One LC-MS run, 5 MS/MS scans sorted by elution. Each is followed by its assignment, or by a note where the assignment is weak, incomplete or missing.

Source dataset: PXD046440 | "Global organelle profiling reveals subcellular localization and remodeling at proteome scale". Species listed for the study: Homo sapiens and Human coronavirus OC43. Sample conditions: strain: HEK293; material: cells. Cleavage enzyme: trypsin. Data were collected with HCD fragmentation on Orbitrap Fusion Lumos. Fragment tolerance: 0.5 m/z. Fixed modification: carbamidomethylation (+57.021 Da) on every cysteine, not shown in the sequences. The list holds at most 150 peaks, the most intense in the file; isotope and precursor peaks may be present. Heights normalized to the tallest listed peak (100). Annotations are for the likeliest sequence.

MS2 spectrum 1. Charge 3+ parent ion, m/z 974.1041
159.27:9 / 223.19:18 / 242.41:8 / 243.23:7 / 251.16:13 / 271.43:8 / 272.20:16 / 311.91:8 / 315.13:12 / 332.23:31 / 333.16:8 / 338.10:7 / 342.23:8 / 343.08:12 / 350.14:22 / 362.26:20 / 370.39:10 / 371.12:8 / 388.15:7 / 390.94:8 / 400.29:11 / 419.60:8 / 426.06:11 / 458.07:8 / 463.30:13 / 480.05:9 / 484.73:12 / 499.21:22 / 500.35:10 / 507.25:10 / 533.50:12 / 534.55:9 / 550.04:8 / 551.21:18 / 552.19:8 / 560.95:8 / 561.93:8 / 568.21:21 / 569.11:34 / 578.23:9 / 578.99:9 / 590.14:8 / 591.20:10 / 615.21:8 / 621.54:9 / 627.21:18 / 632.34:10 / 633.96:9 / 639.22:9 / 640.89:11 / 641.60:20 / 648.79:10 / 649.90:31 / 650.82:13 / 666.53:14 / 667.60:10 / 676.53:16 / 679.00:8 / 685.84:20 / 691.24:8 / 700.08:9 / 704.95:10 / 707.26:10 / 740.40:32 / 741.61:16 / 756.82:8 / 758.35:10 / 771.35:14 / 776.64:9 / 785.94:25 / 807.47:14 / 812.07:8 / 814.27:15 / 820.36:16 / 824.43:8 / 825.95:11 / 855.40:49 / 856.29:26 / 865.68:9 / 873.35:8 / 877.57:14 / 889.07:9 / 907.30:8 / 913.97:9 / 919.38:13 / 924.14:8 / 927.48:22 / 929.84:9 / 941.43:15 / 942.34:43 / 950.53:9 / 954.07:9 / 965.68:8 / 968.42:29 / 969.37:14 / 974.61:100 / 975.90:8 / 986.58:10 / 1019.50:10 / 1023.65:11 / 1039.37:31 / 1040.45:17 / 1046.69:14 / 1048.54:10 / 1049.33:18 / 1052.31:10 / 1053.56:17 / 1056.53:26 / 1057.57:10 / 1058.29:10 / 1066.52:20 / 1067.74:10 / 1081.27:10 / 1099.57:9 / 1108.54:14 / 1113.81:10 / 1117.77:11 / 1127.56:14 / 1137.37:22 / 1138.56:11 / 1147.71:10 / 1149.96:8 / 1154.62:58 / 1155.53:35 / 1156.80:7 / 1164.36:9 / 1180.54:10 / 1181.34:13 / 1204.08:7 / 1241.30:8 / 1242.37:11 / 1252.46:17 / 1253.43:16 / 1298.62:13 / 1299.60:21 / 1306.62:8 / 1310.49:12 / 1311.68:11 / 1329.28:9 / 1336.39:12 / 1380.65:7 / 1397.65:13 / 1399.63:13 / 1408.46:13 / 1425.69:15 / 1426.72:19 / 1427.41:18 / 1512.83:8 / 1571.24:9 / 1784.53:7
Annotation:
362.26 → y_3
499.21 → y_4
1066.52 → y_9
1137.37 → y_10
1252.46 → y_11
1408.46 → y_13
704.95 → y_13²⁺
812.07 → y_15²⁺
251.16 → b_2
350.14 → b_3
463.30 → b_4
591.20 → b_5
927.48 → b_8
1056.53 → b_9
1127.56 → b_10
621.54 → b_11²⁺
1298.62 → b_12
649.90 → b_12²⁺
1397.65 → b_13
1512.83 → b_14
756.82 → b_14²⁺
568.21 → y_5-H3PO4
639.22 → y_6-H3PO4
740.40 → y_7-H3PO4
855.40 → y_8-H3PO4
1154.62 → y_11-H3PO4
1425.69 → y_14-H3PO4
332.23 → b_3-H2O
223.19 → a_2
820.36 → y_7-H2O or y_23³⁺
1039.37 → y_10-H3PO4 or b_9-NH3
1057.57 → b_9+i
1138.56 → y_10+i
1155.53 → y_11-H3PO4+i
1253.43 → y_11+i
Best match: YSVLQQHAEANGVDGVDALDTAS(+79.97)HTNK
Certainty: highly likely
Other candidates: none found
Backbone bonds with an ion: 16 of 26 | Precursor neutral mass: 2919.290 Da

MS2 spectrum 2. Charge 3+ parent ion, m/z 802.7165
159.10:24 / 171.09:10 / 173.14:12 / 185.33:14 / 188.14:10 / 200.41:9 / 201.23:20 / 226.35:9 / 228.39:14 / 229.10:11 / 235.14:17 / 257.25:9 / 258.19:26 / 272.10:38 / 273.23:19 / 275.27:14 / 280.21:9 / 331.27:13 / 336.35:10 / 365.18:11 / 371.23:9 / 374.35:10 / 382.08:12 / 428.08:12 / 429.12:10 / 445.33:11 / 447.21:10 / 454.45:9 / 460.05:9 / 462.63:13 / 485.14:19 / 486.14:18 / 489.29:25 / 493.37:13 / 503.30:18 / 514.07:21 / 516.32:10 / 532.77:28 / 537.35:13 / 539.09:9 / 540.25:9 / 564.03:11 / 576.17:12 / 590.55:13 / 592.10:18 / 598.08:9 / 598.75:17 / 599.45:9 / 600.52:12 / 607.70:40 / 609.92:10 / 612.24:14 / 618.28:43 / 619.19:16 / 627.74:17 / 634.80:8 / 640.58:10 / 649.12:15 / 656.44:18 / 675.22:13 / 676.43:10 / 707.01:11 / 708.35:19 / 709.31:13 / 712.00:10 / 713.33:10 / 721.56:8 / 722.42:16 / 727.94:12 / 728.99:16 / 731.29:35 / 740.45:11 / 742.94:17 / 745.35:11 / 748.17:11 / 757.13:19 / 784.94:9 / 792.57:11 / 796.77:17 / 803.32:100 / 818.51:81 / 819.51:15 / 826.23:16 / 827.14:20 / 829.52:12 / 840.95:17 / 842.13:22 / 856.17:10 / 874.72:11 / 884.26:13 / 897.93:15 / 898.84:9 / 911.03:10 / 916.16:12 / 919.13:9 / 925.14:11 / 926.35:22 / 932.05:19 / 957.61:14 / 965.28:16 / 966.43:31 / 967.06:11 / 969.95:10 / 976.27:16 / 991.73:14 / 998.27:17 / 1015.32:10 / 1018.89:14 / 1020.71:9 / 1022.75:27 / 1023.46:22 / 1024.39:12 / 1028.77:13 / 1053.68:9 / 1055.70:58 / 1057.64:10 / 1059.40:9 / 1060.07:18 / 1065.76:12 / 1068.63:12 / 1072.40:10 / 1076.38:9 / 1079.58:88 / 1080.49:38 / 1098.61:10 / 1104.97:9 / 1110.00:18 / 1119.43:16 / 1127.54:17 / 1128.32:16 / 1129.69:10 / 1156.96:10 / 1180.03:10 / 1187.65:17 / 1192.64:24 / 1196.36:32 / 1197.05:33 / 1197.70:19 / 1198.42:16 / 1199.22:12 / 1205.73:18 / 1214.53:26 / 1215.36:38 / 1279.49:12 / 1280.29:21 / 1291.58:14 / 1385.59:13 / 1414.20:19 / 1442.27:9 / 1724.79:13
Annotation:
275.27 → y_2
374.35 → y_3
489.29 → y_4
618.28 → y_5
731.29 → y_6
818.51 → y_7
1079.58 → y_10
1192.64 → y_11
640.58 → y_12²⁺
1724.79 → y_16
159.10 → b_2
272.10 → b_3
371.23 → b_4
1127.54 → b_11
1214.53 → b_12
607.70 → b_12²⁺
721.56 → b_15²⁺
258.19 → y_2-NH3
619.19 → y_5+i
1080.49 → y_10+i
Best match: SALVSSHSDNESLGGFSIEDVQK
Certainty: almost certain
Other candidates: none found
Backbone bonds with an ion: 14 of 22 | Precursor neutral mass: 2405.128 Da

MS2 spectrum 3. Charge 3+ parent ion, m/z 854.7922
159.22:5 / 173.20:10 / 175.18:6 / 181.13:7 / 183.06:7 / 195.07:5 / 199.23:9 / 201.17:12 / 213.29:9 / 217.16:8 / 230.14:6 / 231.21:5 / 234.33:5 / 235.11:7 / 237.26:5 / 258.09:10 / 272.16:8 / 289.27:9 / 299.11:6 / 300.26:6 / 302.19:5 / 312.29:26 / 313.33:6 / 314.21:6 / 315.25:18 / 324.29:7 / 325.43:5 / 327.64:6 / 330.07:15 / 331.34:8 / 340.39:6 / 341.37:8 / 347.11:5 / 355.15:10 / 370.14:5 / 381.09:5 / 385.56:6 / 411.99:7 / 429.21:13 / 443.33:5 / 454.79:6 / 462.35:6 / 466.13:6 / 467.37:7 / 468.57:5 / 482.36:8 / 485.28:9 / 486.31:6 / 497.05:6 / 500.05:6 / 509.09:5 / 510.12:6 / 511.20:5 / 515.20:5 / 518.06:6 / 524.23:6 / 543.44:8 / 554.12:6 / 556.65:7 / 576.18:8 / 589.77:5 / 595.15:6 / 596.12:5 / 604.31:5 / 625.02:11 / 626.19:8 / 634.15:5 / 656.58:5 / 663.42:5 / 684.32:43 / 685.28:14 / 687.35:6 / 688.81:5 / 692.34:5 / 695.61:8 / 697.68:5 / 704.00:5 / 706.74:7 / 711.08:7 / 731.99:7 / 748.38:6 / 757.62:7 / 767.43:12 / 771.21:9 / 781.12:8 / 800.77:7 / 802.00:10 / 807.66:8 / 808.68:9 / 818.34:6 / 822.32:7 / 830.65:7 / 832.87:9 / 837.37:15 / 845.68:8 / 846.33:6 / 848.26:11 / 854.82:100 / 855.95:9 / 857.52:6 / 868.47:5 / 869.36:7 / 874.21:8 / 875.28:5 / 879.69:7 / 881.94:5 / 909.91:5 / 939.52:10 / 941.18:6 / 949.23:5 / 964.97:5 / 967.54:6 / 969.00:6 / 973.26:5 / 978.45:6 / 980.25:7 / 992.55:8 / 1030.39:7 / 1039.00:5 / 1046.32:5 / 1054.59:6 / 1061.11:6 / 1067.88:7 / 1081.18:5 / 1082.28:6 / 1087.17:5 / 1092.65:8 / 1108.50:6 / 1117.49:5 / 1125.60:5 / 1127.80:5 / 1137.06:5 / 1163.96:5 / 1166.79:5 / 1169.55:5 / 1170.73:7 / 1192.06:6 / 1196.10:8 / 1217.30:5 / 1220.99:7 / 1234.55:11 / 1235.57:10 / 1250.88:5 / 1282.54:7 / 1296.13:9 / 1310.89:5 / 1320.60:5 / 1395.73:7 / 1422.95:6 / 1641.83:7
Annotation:
315.25 → y_3
684.32 → y_7
868.47 → y_9
939.52 → y_10
1054.59 → y_11
330.07 → b_3
1169.55 → b_10
1395.73 → b_12
302.19 → a_3
429.21 → y_4 or b_4
685.28 → y_7+i
Best match: DTIVLLCKPEPELN(+0.98)AAIPSANPAK
Certainty: about even
Other candidates: DTIVLLCKPEPELNAAIPSANPAK via the M+1 peak - about even
Precursor neutral mass: 2561.355 Da

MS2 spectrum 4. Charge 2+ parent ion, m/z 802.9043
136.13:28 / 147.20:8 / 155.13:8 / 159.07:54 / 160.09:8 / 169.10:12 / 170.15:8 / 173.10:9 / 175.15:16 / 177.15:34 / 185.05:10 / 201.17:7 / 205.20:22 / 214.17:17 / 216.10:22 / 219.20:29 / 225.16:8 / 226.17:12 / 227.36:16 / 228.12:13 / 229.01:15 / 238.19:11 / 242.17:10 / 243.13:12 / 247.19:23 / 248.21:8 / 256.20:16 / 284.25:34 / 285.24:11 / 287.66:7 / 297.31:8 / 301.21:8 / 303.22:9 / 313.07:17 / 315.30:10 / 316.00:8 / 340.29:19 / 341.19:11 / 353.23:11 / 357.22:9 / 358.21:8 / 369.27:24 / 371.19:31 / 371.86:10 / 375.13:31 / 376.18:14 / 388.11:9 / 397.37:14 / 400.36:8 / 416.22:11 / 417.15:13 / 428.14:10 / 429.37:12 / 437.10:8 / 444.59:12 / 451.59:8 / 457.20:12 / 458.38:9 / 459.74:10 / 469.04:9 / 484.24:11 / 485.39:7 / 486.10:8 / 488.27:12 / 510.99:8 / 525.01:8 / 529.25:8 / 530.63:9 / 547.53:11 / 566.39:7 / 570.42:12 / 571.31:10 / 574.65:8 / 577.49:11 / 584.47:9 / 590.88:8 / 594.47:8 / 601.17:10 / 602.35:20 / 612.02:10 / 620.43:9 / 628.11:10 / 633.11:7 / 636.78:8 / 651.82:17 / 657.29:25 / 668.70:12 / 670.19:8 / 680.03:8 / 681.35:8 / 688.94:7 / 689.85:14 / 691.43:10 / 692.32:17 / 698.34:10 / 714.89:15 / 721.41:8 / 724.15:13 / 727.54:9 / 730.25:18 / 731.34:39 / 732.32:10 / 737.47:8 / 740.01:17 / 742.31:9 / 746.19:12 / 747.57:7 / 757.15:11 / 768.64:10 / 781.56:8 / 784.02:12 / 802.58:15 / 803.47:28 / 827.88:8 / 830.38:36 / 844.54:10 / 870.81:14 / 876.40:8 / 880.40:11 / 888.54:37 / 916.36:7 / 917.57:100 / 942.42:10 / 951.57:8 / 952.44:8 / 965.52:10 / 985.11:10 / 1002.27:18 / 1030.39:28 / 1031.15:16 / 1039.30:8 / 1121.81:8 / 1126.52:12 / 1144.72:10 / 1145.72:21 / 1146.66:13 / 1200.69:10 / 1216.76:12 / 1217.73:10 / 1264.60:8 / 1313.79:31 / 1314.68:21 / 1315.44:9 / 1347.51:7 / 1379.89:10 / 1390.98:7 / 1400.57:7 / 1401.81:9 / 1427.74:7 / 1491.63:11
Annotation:
175.15 → y_1
303.22 → y_2
416.22 → y_3
602.35 → y_4
731.34 → y_5
830.38 → y_6
917.57 → y_7
1145.72 → y_9
1216.76 → y_10
1313.79 → y_11
1400.57 → y_12
205.20 → b_2
584.47 → y_4-H2O
371.19 → b_4-H2O
177.15 → a_2
159.07 → imm(W)
732.32 → y_5+i
1146.66 → y_9+i
1217.73 → y_10+i
1314.68 → y_11+i
Best match: GFSPADISVQ(+0.98)WLQR
Certainty: almost certain
Other candidates: none found
Backbone bonds with an ion: 11 of 13 | Precursor neutral mass: 1603.794 Da

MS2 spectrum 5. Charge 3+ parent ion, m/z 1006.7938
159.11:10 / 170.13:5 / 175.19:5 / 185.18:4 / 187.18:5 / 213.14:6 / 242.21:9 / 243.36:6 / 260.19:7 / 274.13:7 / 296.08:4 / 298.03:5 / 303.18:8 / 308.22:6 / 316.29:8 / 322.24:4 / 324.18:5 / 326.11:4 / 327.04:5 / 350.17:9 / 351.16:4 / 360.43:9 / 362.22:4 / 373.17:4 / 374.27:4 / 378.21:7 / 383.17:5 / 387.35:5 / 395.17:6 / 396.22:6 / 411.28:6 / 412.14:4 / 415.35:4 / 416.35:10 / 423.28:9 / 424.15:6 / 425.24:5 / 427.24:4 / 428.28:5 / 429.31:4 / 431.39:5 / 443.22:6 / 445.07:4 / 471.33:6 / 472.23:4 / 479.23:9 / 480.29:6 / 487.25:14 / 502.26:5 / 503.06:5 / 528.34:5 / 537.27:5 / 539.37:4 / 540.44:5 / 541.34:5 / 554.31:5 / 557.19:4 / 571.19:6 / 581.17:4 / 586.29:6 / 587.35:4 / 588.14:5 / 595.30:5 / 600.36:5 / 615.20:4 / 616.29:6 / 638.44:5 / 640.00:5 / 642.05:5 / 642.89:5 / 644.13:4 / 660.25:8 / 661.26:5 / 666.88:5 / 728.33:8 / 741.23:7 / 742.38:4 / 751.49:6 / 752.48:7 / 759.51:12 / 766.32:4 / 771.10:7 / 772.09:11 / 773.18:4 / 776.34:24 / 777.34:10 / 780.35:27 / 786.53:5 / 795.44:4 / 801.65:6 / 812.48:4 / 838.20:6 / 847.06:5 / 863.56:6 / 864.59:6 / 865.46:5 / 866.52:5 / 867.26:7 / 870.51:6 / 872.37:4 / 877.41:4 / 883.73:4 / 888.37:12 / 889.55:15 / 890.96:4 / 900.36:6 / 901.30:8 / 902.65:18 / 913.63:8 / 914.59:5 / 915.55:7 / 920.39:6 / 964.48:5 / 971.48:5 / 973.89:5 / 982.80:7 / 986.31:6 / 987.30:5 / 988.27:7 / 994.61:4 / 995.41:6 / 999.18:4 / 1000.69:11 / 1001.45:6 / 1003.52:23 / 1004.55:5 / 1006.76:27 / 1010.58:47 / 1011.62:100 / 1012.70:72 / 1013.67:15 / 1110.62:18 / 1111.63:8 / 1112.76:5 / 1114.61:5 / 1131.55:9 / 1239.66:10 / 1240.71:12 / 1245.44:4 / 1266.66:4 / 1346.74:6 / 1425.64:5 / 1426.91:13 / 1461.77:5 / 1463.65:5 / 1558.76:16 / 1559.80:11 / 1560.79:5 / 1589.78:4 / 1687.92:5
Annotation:
175.19 → y_1
303.18 → y_2
416.35 → y_3
487.25 → y_4
616.29 → y_5
776.34 → y_6
889.55 → y_7
1003.52 → y_8
1131.55 → y_9
1346.74 → y_11
1461.77 → y_12
1558.76 → y_13
780.35 → y_13²⁺
1687.92 → y_14
274.13 → b_3
660.25 → b_6
888.37 → b_8
759.51 → b_7 or y_6-NH3
1000.69 → p-H2O³⁺
159.11 → imm(W)
777.34 → y_6+i
1004.55 → y_8+i
1559.80 → y_13+i
Best match: SGEWEAVEVLTEEPDTNQNLCEALQR via the M+1 peak
Certainty: highly likely
Other candidates: none found
Backbone bonds with an ion: 16 of 25 | Precursor neutral mass: 3017.360 Da (M+1 peak)